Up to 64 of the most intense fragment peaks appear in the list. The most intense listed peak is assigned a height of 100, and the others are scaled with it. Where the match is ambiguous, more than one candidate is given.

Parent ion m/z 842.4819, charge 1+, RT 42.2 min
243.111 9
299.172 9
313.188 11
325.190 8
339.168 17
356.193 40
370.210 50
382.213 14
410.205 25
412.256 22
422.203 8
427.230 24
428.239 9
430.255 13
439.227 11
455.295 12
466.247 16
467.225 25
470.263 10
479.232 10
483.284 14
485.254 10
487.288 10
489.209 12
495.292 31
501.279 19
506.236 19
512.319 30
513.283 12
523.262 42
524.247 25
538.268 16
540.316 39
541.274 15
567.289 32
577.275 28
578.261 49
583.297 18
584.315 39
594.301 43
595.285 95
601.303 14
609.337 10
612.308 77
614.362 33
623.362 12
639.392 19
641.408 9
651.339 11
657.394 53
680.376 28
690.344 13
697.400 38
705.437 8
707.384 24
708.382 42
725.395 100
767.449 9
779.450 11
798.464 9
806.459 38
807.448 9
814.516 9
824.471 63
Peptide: GQGLGQALV
Reliability: low, 55%
Other candidates: NQLQGAIV - low, 40%
The fragments do not clearly separate these candidates.
Peak annotations (best match):
- 725.395: b8
- 595.285: b7-17
- 612.308: b7
- 824.471: parent-18
- 657.394: y7
- 370.210: int. LGQA
- 594.301: b7-18
- 523.262: b6-18
- 356.193: b4
- 584.315: a7
- 697.400: a8
- 524.247: b6-17
- 707.384: b8-18
- 412.256: y4-18
- 339.168: b4-17
- 541.274: b6
- 513.283: a6
- 313.188: int. QAL
- 470.263: y5-17
- 487.288: y5
- 243.111: b3
- 299.172: int. QGL

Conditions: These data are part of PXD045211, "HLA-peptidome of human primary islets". The sample under study is from Homo sapiens. Digestion: none; peptides measured without protease treatment. Acquired on timsTOF SCP.